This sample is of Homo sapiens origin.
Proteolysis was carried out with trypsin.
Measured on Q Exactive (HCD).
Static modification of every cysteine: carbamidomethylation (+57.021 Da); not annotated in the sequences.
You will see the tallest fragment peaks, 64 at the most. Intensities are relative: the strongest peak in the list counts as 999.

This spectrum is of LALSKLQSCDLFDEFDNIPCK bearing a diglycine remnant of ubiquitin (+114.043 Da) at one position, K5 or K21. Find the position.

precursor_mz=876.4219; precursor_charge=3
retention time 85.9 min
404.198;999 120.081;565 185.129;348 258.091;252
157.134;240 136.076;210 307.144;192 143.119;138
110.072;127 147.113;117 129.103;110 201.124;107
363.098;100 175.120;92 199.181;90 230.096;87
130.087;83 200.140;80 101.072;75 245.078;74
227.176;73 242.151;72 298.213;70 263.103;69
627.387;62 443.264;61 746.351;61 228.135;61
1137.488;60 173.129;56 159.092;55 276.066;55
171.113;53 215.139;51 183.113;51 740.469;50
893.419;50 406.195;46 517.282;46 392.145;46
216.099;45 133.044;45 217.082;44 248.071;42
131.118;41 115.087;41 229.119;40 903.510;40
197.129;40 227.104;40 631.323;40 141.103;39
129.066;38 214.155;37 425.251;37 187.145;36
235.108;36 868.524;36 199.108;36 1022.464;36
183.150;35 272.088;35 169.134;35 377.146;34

It is on K5, making the peptide LALSK(gg)LQSCDLFDEFDNIPCK. A fit to y_1 at 147.113, y_2 at 307.144 and y_3 at 404.198 is obtained with K5 and not with K21.

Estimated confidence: 99%
Explained peaks:
| m/z | ion |
|---|---|
| 147.11 | y_1 |
| 307.14 | y_2 |
| 404.20 | y_3 |
| 517.28 | y_4 |
| 631.32 | y_5 |
| 746.35 | y_6 |
| 893.42 | y_7 |
| 1022.46 | y_8 |
| 1137.49 | y_9 |
| 185.13 | b_2 |
| 298.21 | b_3 |
| 627.39 | b_5 |
| 740.47 | b_6 |
| 868.52 | b_7 |
| 129.10 | y_1-H2O |
| 130.09 | y_1-NH3 |
| 157.13 | a_2 |
| 173.13 | int(LS-CO) |
| 183.11 | int(LS-H2O) |
| 200.14 | int(NI-CO) |
| 201.12 | int(LS) |
| 214.16 | int(LQ-CO) |
| 216.10 | int(QS) |
| 217.08 | int(DE-CO) |
| 228.14 | int(NI) |
| 229.12 | int(DL) |
| 230.10 | int(PC-CO) |
| 235.11 | int(FD-CO) |
| 242.15 | int(LQ) |
| 245.08 | int(DE) |
| 248.07 | int(SC) |
| 258.09 | int(PC) |
| 263.10 | int(FD) |
| 276.07 | int(CD) |
| 363.10 | int(SCD) |
| 377.15 | int(FDN) |
| 392.15 | int(FDE) |
| 425.25 | int(LSK(gg)-H2O) |
| 443.26 | int(LSK(gg)) |
| 101.07 | imm Q |
| 120.08 | imm F |
| 133.04 | imm C(cam) |